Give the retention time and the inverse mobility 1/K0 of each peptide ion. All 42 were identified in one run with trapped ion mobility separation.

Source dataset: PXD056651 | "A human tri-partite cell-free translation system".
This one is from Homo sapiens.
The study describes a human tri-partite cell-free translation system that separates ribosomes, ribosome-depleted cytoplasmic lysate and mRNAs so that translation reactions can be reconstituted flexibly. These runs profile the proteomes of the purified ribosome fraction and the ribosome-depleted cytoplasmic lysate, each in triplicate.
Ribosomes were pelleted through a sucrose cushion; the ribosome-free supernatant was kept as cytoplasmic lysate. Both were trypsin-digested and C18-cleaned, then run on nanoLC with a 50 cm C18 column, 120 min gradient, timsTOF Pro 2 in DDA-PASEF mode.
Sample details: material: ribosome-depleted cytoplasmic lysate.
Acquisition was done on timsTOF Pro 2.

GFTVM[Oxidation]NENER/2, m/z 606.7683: 24.8 min, 1/K0 0.901
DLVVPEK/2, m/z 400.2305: 37.4 min, 1/K0 0.749
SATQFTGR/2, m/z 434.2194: 15.7 min, 1/K0 0.755
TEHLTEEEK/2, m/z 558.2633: 9.6 min, 1/K0 0.879
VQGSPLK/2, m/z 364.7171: 16.1 min, 1/K0 0.706
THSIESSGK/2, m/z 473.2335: 8.6 min, 1/K0 0.802
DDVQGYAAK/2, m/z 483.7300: 17.9 min, 1/K0 0.798
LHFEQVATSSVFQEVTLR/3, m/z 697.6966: 85.9 min, 1/K0 0.884
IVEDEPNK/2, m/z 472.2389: 13.1 min, 1/K0 0.784
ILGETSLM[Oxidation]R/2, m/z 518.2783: 40.2 min, 1/K0 0.858
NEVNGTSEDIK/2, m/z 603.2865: 17.7 min, 1/K0 0.891
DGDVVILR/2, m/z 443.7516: 51.9 min, 1/K0 0.786
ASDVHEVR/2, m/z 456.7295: 8.8 min, 1/K0 0.816
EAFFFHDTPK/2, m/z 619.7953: 54.4 min, 1/K0 0.928
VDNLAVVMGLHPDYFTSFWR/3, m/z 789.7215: 104.4 min, 1/K0 0.926
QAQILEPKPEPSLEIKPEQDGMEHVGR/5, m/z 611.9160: 60.6 min, 1/K0 0.920
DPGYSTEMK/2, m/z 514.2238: 23.5 min, 1/K0 0.833
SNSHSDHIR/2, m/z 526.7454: 2.9 min, 1/K0 0.830
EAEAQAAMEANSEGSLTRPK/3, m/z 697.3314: 37.2 min, 1/K0 0.945
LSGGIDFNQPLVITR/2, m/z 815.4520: 85.3 min, 1/K0 1.055
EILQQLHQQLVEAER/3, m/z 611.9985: 72.2 min, 1/K0 0.869
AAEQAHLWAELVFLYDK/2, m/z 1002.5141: 103.8 min, 1/K0 1.220
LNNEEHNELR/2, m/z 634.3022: 11.9 min, 1/K0 0.934
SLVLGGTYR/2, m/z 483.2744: 45.5 min, 1/K0 0.802
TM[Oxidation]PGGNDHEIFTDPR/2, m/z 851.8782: 36.5 min, 1/K0 1.042
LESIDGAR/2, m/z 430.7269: 21.8 min, 1/K0 0.789
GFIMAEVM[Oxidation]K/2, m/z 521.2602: 56.6 min, 1/K0 0.844
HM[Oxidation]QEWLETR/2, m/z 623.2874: 29.8 min, 1/K0 0.912
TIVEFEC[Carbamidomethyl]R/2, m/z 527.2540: 46.8 min, 1/K0 0.834
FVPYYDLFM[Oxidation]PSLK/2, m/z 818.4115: 101.3 min, 1/K0 1.060
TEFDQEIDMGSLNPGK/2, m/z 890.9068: 72.1 min, 1/K0 1.072
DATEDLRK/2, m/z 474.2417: 12.7 min, 1/K0 0.798
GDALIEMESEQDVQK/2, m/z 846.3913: 56.5 min, 1/K0 1.062
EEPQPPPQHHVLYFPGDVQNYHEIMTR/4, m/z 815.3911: 67.7 min, 1/K0 1.038
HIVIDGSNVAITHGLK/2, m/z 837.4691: 53.2 min, 1/K0 1.128
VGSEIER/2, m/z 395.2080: 13.6 min, 1/K0 0.727
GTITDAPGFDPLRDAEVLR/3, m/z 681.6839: 85.6 min, 1/K0 0.861
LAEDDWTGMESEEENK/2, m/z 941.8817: 54.0 min, 1/K0 1.069
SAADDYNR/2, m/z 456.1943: 9.6 min, 1/K0 0.773
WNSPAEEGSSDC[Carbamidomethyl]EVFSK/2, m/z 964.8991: 52.5 min, 1/K0 1.098
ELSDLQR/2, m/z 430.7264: 23.1 min, 1/K0 0.766
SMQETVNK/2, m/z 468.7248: 11.5 min, 1/K0 0.784